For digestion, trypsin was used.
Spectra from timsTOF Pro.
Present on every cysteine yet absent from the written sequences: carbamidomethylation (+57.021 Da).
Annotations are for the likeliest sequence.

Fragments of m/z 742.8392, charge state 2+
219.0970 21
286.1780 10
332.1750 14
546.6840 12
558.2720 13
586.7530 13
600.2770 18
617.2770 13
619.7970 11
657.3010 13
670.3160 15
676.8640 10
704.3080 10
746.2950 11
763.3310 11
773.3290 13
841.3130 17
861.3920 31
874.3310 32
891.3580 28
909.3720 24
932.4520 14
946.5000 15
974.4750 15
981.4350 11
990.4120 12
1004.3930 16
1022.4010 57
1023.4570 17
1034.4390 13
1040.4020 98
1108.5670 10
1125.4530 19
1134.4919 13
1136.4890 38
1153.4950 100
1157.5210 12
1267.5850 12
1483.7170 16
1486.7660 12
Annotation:
219.0970 → y2+
909.3720 → b9+
1040.4020 → b10+
1153.4950 → b11+
891.3580 → b9-H2O+
1022.4010 → b10-H2O+
600.2770 → internal PNGSMI
Match: YEGFGPNGSMIIAE
Certainty: 80%
Alternative assignments: nothing close